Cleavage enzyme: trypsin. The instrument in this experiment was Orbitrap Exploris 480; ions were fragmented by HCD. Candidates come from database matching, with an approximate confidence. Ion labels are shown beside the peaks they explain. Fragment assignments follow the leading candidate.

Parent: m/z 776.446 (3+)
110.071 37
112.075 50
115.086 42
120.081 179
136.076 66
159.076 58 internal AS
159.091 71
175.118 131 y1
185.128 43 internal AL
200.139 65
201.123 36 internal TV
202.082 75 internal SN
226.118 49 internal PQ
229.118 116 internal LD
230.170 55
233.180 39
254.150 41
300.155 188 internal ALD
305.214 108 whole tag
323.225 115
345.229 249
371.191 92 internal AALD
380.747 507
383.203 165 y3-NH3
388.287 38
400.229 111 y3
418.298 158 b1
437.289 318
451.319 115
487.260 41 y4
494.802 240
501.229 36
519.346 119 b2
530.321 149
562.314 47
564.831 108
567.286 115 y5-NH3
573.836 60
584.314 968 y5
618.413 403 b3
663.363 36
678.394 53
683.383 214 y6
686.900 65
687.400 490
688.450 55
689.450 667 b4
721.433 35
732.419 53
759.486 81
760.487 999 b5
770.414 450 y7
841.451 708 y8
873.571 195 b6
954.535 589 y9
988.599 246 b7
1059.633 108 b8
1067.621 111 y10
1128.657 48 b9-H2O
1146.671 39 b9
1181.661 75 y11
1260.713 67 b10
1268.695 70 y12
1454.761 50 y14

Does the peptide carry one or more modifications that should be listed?
Yes. The peptide carries the following: a TMTpro tag on the N-terminus.

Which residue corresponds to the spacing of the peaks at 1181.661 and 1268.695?
The gap is 87.034, which matches serine (S), residue mass 87.032.

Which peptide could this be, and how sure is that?
(tmtpro)-ITVAALDASNLLASVPSPQR
Confidence: near certain, 99%